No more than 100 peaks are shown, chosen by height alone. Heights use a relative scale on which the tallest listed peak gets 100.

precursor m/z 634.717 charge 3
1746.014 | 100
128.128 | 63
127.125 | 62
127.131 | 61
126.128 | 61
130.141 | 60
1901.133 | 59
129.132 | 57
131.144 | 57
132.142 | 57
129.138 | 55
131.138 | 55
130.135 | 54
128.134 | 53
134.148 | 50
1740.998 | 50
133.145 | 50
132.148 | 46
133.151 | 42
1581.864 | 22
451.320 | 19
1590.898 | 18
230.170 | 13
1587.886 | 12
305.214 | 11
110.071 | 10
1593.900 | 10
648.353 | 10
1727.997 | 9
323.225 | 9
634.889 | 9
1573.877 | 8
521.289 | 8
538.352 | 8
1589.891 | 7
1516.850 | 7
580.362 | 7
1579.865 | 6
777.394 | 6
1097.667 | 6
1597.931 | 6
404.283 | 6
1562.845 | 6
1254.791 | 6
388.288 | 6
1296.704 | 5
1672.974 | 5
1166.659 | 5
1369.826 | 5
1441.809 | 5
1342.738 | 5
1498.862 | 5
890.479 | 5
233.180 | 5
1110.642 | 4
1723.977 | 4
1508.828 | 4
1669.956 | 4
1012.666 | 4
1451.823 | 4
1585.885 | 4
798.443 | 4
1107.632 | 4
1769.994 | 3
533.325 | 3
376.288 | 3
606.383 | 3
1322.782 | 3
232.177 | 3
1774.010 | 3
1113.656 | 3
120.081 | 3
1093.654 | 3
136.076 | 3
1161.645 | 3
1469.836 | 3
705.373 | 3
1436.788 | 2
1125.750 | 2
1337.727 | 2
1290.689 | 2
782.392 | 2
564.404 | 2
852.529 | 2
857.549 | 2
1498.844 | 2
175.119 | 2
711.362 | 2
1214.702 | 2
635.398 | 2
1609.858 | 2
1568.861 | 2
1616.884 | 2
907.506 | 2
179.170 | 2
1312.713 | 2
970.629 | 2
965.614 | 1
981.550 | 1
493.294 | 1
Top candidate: [TMTpro]-VEDELK[TMTpro]EK[TMTpro], highly likely
Theoretical neutral mass: 1901.1291 Da; Matched intensity: 65%; Backbone bonds with an ion: 7 of 7; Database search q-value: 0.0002; Measured neutral mass: 1901.129 Da
Annotated peaks: reporter ion 128.128 | reporter ion 127.125 | reporter ion 127.131 | reporter ion 126.128 | reporter ion 130.141 | reporter ion 129.132 | reporter ion 131.144 | reporter ion 132.142 | reporter ion 129.138 | reporter ion 131.138 | reporter ion 130.135 | reporter ion 128.134 | reporter ion 134.148 | reporter ion 133.145 | reporter ion 132.148 | reporter ion 133.151 | y1 451.320 | tag ion 305.214 | b3 648.353 | y2 580.362 | b4 777.394 | b1 404.283 | y5 1254.791 | y6 1369.826 | y7 1498.862 | b5 890.479 | y3 1012.666 | b7 1451.823 | b2 533.325 | a1 376.288 | b6 1322.782 | y4 1125.750

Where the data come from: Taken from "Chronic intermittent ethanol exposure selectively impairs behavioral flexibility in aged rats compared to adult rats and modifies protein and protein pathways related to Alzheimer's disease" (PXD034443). Biological source: Rattus norvegicus. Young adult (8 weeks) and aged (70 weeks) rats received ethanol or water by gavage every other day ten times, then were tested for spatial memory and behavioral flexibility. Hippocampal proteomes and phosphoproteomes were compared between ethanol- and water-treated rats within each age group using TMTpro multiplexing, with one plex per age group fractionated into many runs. Sample conditions: material: hippocampus; time: young adult (8 weeks old at start); tmt mix: ethanol gavage and water gavage rats; fraction: 21. Proteins were cut into peptides with trypsin. Source instrument: Q Exactive HF.